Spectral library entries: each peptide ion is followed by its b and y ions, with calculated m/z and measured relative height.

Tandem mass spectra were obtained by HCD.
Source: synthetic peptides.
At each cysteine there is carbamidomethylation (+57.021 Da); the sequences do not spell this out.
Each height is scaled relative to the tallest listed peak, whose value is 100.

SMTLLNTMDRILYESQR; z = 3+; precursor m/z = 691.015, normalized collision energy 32
MZ 926.983 INT 100 "y_15 2+"
MZ 819.917 INT 84 "y_13 2+"
MZ 763.375 INT 63 "y_12 2+"
MZ 876.459 INT 44 "y_14 2+"
MZ 320.127 INT 16 "b_3"
MZ 532.796 INT 16 "y_8 2+"
MZ 706.354 INT 16 "y_11 2+"
MZ 219.080 INT 13 "b_2"
MZ 682.315 INT 11 "y_5"
MZ 175.119 INT 10 "y_1"
MZ 390.210 INT 6 "y_3"
MZ 655.830 INT 4 "y_10 2+"
MZ 795.400 INT 3 "y_6"
MZ 519.252 INT 3 "y_4"
MZ 590.309 INT 2 "y_9 2+"
MZ 582.281 INT 2 "b_10 2+"

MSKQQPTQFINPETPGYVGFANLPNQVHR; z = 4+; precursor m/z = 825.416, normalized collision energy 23
MZ 998.505 INT 100 "y_18 2+"
MZ 834.934 INT 86 "y_15 2+"
MZ 666.006 INT 57 "y_18 3+"
MZ 1055.527 INT 45 "y_19 2+"
MZ 652.327 INT 44 "b_11 2+"
MZ 750.401 INT 40 "y_6"
MZ 1056.539 INT 39 "y_28 3+"
MZ 603.292 INT 37 "b_5"
MZ 885.458 INT 33 "y_16 2+"
MZ 538.763 INT 32 "b_9 2+"
MZ 595.305 INT 30 "b_10 2+"
MZ 704.020 INT 21 "y_19 3+"
MZ 556.958 INT 17 "y_15 3+"
MZ 1303.646 INT 14 "b_11"
MZ 375.704 INT 13 "y_6 2+"
MZ 1189.603 INT 12 "b_10"
MZ 899.458 INT 11 "y_24 3+"
MZ 815.898 INT 11 "b_14 2+"
MZ 1076.519 INT 10 "b_9"
MZ 929.451 INT 10 "b_8"
MZ 475.233 INT 9 "b_4"
MZ 465.229 INT 9 "b_8 2+"
MZ 765.375 INT 9 "b_13 2+"
MZ 175.119 INT 8 "y_1"
MZ 786.408 INT 8 "y_14 2+"
MZ 312.178 INT 7 "y_2"
MZ 977.528 INT 7 "y_8"
MZ 949.979 INT 6 "y_17 2+"
MZ 1252.655 INT 6 "y_11"
MZ 626.831 INT 6 "y_11 2+"
MZ 801.392 INT 6 "b_7"
MZ 1112.069 INT 5 "y_20 2+"
MZ 863.485 INT 5 "y_7"
MZ 1048.565 INT 5 "y_9"
MZ 590.641 INT 5 "y_16 3+"
MZ 757.897 INT 4 "y_13 2+"
MZ 347.175 INT 4 "b_3"
MZ 700.345 INT 4 "b_6"
MZ 676.365 INT 3 "y_12 2+"
MZ 432.246 INT 3 "y_7 2+"
MZ 219.080 INT 3 "b_2"
MZ 974.467 INT 3 "b_17 2+"
MZ 1052.512 INT 3 "b_19 2+"
MZ 1185.603 INT 3 "y_21 2+"
MZ 700.853 INT 2 "b_12 2+"
MZ 411.246 INT 2 "y_3"
MZ 790.738 INT 2 "y_21 3+"
MZ 489.267 INT 2 "y_8 2+"
MZ 1351.723 INT 2 "y_12"
MZ 401.200 INT 2 "b_7 2+"
MZ 598.320 INT 2 "y_10 2+"
MZ 892.935 INT 2 "b_16 2+"
MZ 1668.860 INT 2 "y_15"
MZ 833.424 INT 2 "y_22 3+"
MZ 1027.528 INT 2 "y_27 3+"
MZ 741.715 INT 1 "y_20 3+"

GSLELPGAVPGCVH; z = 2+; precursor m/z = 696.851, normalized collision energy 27
MZ 893.430 INT 100 "y_9"
MZ 569.250 INT 44 "y_5"
MZ 387.187 INT 23 "b_4"
MZ 447.219 INT 17 "y_9 2+"
MZ 500.271 INT 16 "b_5"
MZ 503.761 INT 8 "y_10 2+"
MZ 668.318 INT 8 "y_6"
MZ 1006.514 INT 7 "y_10"
MZ 796.377 INT 7 "y_8"
MZ 824.451 INT 5 "b_9"
MZ 258.145 INT 4 "b_3"
MZ 725.383 INT 3 "b_8"
MZ 739.356 INT 3 "y_7"
MZ 415.176 INT 2 "y_3"
MZ 156.077 INT 2 "y_1"
MZ 1135.556 INT 2 "y_11"

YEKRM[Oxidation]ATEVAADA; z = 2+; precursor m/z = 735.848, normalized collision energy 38
MZ 205.082 INT 100 "y_2"
MZ 513.240 INT 72 "b_8 2+"
MZ 1025.472 INT 52 "b_8"
MZ 562.774 INT 41 "b_9 2+"
MZ 293.113 INT 38 "b_2"
MZ 598.292 INT 16 "b_10 2+"
MZ 276.119 INT 14 "y_3"
MZ 448.718 INT 13 "b_7 2+"
MZ 1195.578 INT 13 "b_10"
MZ 896.429 INT 11 "b_7"
MZ 1124.541 INT 11 "b_9"
MZ 398.195 INT 10 "b_6 2+"
MZ 795.382 INT 10 "b_6"
MZ 525.748 INT 8 "y_10 2+"
MZ 347.156 INT 8 "y_4"
MZ 575.267 INT 7 "y_6"
MZ 691.324 INT 7 "b_12 2+"